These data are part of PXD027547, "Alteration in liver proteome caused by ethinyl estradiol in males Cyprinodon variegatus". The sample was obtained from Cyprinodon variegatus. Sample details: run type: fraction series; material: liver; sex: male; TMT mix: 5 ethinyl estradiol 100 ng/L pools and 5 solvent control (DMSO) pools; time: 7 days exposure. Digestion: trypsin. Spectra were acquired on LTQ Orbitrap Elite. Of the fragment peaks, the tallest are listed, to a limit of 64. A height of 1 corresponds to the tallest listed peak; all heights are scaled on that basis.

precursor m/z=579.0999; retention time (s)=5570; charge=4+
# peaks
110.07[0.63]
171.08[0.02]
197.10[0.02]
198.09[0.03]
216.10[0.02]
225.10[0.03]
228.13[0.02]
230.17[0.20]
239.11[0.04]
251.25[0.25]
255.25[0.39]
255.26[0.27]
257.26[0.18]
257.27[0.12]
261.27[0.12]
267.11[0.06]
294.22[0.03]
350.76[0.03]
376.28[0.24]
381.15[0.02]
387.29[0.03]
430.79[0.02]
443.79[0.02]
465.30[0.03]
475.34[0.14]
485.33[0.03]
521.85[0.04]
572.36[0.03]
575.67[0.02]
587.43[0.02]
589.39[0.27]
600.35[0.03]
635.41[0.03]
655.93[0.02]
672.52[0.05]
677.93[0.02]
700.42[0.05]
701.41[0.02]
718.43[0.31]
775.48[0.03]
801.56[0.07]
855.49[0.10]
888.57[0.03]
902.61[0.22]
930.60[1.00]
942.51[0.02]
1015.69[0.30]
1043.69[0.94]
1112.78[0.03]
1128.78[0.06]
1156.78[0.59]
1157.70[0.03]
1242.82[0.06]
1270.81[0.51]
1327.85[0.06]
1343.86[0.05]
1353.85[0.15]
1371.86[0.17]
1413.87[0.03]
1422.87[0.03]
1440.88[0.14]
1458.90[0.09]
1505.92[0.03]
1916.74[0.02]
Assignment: (tmt)-K(tmt)LTEIINTSHENVK(tmt)
Assignment confidence: 0.99
Modified residues: a TMT 6/10/11-plex tag on the N-terminus, a TMT 6/10/11-plex tag on K1 and a TMT 6/10/11-plex tag on K14
Chemical formula: C94[13C]12H180N23[15N]3O30
Calculated mass: 2312.3672 Da
Precursor mass error: +1.4 ppm
Intensity explained: 78%
Bond coverage: 13 of 13
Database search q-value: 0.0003
From protein: Glycerol-3-phosphate dehydrogenase [NAD(+)] (A0A3Q2EBD1)
Position in protein: 50-63
Organism: Cyprinodon variegatus
Peak identities: 110.07 -> imm(H), 197.10 -> int SH-CO, 198.09 -> int NT-H2O, 216.10 -> int NT, 225.10 -> int SH, 228.13 -> int IN, 230.17 -> whole tag, 239.11 -> int HE-CO, 267.11 -> int HE, 294.22 -> b1++, 350.76 -> b2++, 376.28 -> y1, 381.15 -> int HEN, 475.34 -> y2, 572.36 -> y3-NH3, 575.67 -> b11+++, 587.43 -> b1, 589.39 -> y3, 672.52 -> a2, 700.42 -> y4-H2O, 701.41 -> y4-NH3, 718.43 -> y4, 801.56 -> b3, 855.49 -> y5, 902.61 -> a4, 930.60 -> b4, 942.51 -> y6, 1015.69 -> a5, 1043.69 -> b5, 1128.78 -> a6, 1156.78 -> b6, 1242.82 -> a7, 1270.81 -> b7, 1343.86 -> a8, 1353.85 -> b8-H2O, 1371.86 -> b8, 1440.88 -> b9-H2O, 1458.90 -> b9